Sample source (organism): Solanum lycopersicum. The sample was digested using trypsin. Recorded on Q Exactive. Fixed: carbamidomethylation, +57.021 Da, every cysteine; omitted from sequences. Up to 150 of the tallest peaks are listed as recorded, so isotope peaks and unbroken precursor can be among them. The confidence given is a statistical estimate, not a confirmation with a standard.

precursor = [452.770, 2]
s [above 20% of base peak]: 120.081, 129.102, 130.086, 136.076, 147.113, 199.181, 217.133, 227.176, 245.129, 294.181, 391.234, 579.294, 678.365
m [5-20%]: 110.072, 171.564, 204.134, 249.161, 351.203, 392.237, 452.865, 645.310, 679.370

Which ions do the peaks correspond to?
199.18 a2, 391.23 y3, 120.08 imm F, 678.37 y6, 147.11 y1, 217.13 internal PF-CO, 129.10 y1-H2O, 130.09 y1-NH3, 245.13 internal PF, 227.18 b2, 294.18 y2, 579.29 y5, 679.37 y6 iso1, 392.24 y3 iso1

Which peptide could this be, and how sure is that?
LIVGMPFK
Chance of being right: 99%

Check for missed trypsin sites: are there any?
None present.